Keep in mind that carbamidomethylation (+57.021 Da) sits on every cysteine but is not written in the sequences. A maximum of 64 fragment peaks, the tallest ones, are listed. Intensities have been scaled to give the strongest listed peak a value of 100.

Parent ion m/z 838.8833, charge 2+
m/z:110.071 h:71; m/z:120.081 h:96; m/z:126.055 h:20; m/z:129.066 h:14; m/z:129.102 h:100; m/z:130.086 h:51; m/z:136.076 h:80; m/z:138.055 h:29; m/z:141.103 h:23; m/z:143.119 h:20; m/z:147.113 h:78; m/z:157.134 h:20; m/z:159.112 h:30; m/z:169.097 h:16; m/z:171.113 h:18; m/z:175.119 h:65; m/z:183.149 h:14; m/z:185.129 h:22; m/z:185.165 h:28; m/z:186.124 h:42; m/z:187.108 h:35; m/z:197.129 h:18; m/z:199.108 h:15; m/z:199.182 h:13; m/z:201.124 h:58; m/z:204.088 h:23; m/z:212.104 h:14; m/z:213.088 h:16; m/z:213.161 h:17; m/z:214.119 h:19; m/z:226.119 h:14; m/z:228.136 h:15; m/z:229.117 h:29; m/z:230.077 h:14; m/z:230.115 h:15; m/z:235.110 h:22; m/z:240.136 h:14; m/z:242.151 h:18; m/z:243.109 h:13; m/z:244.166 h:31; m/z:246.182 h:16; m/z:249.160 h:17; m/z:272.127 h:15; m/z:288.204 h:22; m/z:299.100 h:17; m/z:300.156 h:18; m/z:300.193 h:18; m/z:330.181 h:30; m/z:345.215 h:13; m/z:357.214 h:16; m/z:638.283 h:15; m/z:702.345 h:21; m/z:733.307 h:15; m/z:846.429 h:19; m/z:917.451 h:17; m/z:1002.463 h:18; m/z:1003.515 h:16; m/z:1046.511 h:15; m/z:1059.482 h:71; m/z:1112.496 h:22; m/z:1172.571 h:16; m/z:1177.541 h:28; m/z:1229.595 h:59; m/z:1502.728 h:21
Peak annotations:
129.10 y1-18
147.11 y1
201.12 a2
130.09 y1-17
244.17 y2
229.12 b2
1177.54 y11
846.43 y8
917.45 y9
1046.51 y10
345.22 y3
Likeliest peptide: DIDGVMEAGDSELTPK (prob. 99%)
Formula: C69H113N17O29S
Monoisotopic mass: 1675.7611 Da
Error: -5.4 ppm
Matched intensity: 25%
Cleavages seen: 8 of 15
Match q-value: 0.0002
Observed mass: 1675.752 Da

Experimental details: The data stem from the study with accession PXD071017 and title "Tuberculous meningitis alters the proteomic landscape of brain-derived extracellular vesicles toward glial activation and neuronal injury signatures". Sample organism: Oryctolagus cuniculus. Conditions of this sample: material: brain-derived extracellular vesicles. Peptides were generated by digestion with trypsin. The instrument used was Orbitrap Exploris 240.